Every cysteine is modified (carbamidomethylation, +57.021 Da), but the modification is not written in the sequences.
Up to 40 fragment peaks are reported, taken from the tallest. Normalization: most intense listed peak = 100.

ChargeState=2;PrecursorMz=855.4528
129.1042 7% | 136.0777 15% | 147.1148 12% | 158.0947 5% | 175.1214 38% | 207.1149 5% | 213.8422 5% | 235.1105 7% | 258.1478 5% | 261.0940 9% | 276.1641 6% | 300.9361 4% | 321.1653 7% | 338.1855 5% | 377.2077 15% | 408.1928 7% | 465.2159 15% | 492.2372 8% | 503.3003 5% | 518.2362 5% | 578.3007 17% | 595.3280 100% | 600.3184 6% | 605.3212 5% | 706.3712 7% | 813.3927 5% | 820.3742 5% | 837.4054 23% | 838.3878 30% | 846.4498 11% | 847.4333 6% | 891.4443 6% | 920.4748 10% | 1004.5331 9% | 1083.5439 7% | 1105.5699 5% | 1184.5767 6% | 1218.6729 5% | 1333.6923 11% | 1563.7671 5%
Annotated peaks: y1 +K at 147.1148, y3 +TE at 377.2077, y4 +D at 492.2372, y5 +L at 605.3212, y6 +T at 706.3712, b6 at 600.3184, b8 +YQ at 891.4443, b9 +I at 1004.5331, b10 +T at 1105.5699, b11 +L at 1218.6729, b12 +D at 1333.6923, y1-H2O at 129.1042, y2-H2O at 258.1478, precursor-H2O 2+ at 846.4498, imm Y at 136.0777
Top candidate: RASEGVYQITLDTEK
Match probability: 0.99
Other contenders: -
Mass error: +16.3 ppm | Matched intensity: 27% | Bonds covered: 7 of 14 | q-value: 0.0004 | Source protein: Lactonase family protein (MX635_10075, A0AAW8RBE3) | Protein's organism: Carnobacterium divergens | Neutral mass: 1708.891 Da | Residues whose order the peaks leave open: R1-V6, Y7-Q8, T13-E14

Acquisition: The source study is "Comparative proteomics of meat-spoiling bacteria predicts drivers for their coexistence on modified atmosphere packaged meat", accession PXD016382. Conditions of this sample: material: bacterial cells; medium: meat simulation medium; time: exponential growth phase. The protease here was trypsin. Spectra were recorded on Q Exactive HF-X using HCD fragmentation.